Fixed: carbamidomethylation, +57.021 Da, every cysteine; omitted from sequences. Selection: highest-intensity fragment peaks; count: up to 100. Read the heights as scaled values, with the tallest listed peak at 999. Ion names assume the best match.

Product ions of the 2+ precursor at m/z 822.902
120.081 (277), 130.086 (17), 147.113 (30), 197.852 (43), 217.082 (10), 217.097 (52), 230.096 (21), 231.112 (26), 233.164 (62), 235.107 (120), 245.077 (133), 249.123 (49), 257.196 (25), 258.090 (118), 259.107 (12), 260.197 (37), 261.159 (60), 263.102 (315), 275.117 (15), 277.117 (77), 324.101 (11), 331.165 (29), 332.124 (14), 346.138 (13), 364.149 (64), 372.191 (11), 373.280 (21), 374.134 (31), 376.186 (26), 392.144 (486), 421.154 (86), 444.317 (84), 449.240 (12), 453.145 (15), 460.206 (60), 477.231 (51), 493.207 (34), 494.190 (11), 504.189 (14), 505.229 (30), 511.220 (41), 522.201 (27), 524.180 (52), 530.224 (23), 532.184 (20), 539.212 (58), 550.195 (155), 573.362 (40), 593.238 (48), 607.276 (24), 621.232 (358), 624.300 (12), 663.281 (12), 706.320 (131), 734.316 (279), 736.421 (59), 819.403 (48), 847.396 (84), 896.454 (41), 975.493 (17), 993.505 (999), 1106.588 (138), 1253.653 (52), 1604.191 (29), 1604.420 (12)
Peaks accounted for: immonium F (120.081); y1-NH3 (130.086); y1 (147.113); internal DE-CO (217.082); internal PC-CO (230.096); internal FL-CO (233.164); a2 (235.107); internal DE (245.077); internal EF-CO (249.123); internal PC (258.090); internal EF-H2O (259.107); y2 (260.197); internal FL (261.159); b2 (263.102); internal EF (277.117); internal CY (324.101); a3 (364.149); y3 (373.280); b3-H2O (374.134); b3 (392.144); internal PCY (421.154); y4 (444.317); internal CYE (453.145); internal YEAI (477.231); internal DEFL (505.229); a4 (511.220); internal CYEA (524.180); b4 (539.212); internal PCYE (550.195); y5 (573.362); internal PCYEA (621.232); internal PCYEAI (734.316); y6 (736.421); y7 (896.454); y8-H2O (975.493); y8 (993.505); y9 (1106.588); y10 (1253.653)
Peptide candidates:
1) FDEFLPCYEAILK: high, 99%
Modifications: only the fixed ones
Calculated mass: 1643.7905 Da
Share of listed intensity explained: 84%
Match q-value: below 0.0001
Residues the ladder does not order: F1-D2

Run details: The biological source of the sample is Schistosoma mansoni. The sample: material: esophageal fragment of adult worm; time: adult, 45 days after mouse infection. Enzyme used for proteolysis: trypsin. Measured on Q Exactive HF.